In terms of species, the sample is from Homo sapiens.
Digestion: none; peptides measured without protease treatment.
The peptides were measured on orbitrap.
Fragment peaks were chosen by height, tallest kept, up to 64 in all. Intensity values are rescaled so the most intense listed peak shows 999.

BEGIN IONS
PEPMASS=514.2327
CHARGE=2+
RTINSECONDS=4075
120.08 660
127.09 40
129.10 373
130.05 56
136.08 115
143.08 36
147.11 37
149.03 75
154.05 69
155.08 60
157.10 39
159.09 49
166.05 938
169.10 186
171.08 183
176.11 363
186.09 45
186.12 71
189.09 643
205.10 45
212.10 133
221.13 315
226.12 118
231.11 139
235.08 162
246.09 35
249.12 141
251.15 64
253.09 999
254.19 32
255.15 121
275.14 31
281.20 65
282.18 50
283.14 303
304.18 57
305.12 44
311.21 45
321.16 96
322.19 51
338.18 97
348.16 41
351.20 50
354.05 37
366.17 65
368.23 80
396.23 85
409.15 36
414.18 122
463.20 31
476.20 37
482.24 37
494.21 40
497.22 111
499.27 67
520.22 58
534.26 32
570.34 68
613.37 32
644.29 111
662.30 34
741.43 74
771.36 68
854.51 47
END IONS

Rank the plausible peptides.
1. FTMGGPAISM(+15.99) (confidence 99%)

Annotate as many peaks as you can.
120.08 (F immonium) | 127.09 (internal GP-28) | 155.08 (internal GP) | 166.05 (y1) | 169.10 (internal PA) | 189.09 (y2-64) | 212.10 (internal GGP) | 221.13 (a2) | 226.12 (internal GPA) | 231.11 (b2-18) | 235.08 (y2-18) | 246.09 (internal MGG) | 249.12 (b2) | 253.09 (y2) | 282.18 (internal PAI) | 283.14 (internal GGPA) | 348.16 (y3-18) | 366.17 (y3) | 476.20 (b5-18) | 494.21 (b5) | 534.26 (y5) | 644.29 (b7-18) | 662.30 (b7)